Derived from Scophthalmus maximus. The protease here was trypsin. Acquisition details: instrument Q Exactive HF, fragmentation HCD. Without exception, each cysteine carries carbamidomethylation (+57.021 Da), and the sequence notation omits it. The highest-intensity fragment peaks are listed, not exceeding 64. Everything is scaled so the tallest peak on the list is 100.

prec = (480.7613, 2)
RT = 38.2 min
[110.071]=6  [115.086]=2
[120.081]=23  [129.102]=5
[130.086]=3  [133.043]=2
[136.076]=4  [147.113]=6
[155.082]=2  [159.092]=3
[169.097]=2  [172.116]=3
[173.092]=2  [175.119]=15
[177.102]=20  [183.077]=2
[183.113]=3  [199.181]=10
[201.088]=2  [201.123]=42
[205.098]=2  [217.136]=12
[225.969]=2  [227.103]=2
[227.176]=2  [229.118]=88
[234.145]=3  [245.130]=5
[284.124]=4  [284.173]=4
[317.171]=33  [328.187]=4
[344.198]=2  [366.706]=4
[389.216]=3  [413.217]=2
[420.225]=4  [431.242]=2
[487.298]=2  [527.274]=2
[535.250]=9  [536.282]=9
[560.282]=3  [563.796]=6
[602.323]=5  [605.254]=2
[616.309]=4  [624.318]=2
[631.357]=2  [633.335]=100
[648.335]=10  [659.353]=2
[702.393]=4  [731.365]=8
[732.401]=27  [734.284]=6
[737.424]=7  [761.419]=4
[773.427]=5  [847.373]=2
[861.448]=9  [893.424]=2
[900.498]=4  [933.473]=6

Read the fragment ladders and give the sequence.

The precursor appears at m/z 480.7613 with charge 2+; its neutral mass is 959.508 Da.

The y ions, taken from the C-terminus, build up from water plus a proton (19.018):
y1 175.119: +156.101 = R
y3 389.216: +214.097 = a gap that may be D + V (this step gives no order)
y4 536.282: +147.066 = F
y5 633.335: +97.053 = P
y6 732.401: +99.066 = V
y7 861.448: +129.047 = E
Subtracting the last y ion from MH+: 99.07 = V

From the N-terminus, the b series, with one proton (1.007) as its origin:
b2 229.118: +228.111 = a gap that may be D + L/I, or E + V, or M + P (this step gives no order)
b3 328.187: +99.069 = V

Together the steps give VEVPF{214.097}R, with each open stretch written as its mass.

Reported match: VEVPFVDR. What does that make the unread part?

214.097: VD, 214.095 by calculation
Calculated mass 959.508 Da; observed 959.508 Da.

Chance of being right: 99%
What each peak is: y1 175.119 | y3 389.216 | y4 536.282 | y5 633.335 | y5²⁺ 317.171 | y6 732.401 | y6²⁺ 366.706 | y7 861.448 | b2 229.118 | b3 328.187 | y5-NH3 616.309 | a2 201.123 | internal VPF 344.198 | imm. F 120.081
Likely interfering peptide: MIAPEGALVFHEK/3 at m/z 481.26, with y1 147.113 | b2 245.130 | y3 413.217 | y4 560.282 | y5 659.353 | y8 900.498